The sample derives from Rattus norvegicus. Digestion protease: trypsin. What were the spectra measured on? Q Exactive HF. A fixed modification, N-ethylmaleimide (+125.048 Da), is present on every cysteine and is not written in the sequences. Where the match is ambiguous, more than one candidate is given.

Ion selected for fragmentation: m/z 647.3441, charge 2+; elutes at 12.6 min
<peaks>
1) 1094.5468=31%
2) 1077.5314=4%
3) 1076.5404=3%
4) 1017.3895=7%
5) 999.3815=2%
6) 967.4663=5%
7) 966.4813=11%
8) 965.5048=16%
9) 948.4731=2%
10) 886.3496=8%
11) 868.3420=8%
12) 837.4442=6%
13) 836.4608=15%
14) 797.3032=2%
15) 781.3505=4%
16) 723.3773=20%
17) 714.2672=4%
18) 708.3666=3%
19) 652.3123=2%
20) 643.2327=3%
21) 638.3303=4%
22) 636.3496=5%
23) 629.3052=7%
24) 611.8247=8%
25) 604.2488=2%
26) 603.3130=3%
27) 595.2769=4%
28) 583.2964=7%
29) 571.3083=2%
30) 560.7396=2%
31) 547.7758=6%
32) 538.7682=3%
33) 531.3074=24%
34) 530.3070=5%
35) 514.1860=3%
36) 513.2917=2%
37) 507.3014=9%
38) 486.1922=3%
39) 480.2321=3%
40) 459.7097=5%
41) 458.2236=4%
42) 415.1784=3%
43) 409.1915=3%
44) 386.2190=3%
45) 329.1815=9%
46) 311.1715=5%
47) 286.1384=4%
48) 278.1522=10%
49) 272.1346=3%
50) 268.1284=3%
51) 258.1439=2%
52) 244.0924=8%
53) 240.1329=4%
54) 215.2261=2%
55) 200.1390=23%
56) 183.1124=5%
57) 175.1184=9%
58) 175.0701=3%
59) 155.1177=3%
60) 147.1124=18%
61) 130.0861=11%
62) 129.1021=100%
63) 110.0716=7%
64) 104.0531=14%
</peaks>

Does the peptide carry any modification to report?
Nope.

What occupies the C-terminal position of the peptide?
K, that is, lysine.

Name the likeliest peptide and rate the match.
AKEELSEGFRK 99%

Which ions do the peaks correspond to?
y1 +K at 147.1124; y4 +GFR at 507.3014; y5 +E at 636.3496; y6 +S at 723.3773; y7 +L at 836.4608; y8 +E at 965.5048; y9 +E at 1094.5468; y9^2 at 547.7758; y10^2 +K at 611.8247; b2 +AK at 200.1390; b3 +E at 329.1815; b4 +E at 458.2236; b5 +L at 571.3083; y1-18 at 129.1021; y1-17 at 130.0861; y8-17 at 948.4731; y9-18 at 1076.5404; y9-18^2 at 538.7682; y10-17^2 at 603.3130; b2-17 at 183.1124; b3-18 at 311.1715
Likely co-fragmented peptide: SSSDHEATAMMK/2 at m/z 647.77, with b2 at 175.0701; y2 at 278.1522; y3 at 409.1915; y4 at 480.2321; b5 at 514.1860; b6 at 643.2327; y6 at 652.3123; b7 at 714.2672; b9 at 886.3496; b10 at 1017.3895